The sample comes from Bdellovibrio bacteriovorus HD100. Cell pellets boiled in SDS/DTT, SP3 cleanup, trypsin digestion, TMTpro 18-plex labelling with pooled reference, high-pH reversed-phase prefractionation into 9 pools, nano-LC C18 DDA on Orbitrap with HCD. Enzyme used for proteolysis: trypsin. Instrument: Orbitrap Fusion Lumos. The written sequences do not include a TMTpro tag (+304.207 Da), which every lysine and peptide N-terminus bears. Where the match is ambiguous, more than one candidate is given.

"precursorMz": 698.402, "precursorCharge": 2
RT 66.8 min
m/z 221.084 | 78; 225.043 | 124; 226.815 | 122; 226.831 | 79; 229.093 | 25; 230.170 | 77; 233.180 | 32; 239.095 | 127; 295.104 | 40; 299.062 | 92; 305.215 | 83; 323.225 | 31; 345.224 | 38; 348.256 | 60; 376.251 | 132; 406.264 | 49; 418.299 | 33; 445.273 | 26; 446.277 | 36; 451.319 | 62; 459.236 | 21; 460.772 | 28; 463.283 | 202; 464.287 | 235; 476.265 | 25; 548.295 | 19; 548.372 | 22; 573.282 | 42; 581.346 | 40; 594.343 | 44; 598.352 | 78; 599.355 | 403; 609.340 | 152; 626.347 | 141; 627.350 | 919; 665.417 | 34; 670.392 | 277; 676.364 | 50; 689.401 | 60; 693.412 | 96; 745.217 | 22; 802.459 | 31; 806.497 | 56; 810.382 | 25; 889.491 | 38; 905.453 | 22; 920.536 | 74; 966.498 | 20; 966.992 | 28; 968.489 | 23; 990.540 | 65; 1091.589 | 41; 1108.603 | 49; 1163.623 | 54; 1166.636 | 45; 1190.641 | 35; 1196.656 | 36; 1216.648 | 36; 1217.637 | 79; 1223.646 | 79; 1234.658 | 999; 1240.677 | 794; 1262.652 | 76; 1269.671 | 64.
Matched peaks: 345.224: y(3); 476.265: y(4); 802.459: y(7); 889.491: y(8); 990.540: y(9); 406.264: b(1); 594.343: b(3); 693.412: b(4); 806.497: b(5); 920.536: b(6); 1108.603: b(8); 459.236: y(4)-NH3; 573.282: y(5)-NH3; 665.417: a(4); 689.401: p-H2O^2+; 305.215: intact tag
Proposed peptide: TTSVLNMGLR [fairly confident, 90%]
Chemical formula: C53[13C]7H107N15[15N]2O18S | Calculated monoisotopic mass: 1394.7876 Da | Matched intensity: 11% | Bonds covered: 8 of 9 | From protein: Chromosome partitioning protein parA (parA, Q6MND2) | Residues: 77-86